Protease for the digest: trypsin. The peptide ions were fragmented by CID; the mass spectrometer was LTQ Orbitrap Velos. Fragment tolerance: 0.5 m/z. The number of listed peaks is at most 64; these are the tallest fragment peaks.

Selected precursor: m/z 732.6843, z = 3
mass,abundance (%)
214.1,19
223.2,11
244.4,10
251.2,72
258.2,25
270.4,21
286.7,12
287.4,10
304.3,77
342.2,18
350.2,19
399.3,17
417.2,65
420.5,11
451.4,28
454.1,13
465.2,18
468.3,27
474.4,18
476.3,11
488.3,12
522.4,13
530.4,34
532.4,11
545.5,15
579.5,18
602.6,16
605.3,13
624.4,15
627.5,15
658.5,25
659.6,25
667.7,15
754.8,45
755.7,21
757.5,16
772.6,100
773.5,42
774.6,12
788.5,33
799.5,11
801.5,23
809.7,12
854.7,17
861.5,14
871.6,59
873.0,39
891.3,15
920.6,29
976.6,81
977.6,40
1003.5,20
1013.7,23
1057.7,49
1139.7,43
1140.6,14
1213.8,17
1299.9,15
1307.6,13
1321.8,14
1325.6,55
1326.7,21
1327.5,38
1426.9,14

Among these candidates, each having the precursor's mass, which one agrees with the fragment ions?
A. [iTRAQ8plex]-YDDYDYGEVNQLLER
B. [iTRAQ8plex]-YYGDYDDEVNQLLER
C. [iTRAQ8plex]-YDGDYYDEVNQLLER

Candidate A. The b and y ions that match come to 12 for A, 9 for B and 9 for C.

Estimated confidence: confident, 99%
Ions assigned:
mz,ion
304.3,y2+
417.2,y3+
530.4,y4+
658.5,y5+
772.6,y6+
773.5,y6+ isotope
854.7,y7-NH3+
861.5,b4+
871.6,y7+
976.6,b5+
977.6,b5+ isotope
1057.7,y9+
1139.7,b6+
1140.6,b6+ isotope
1325.6,b8+
1326.7,b8+ isotope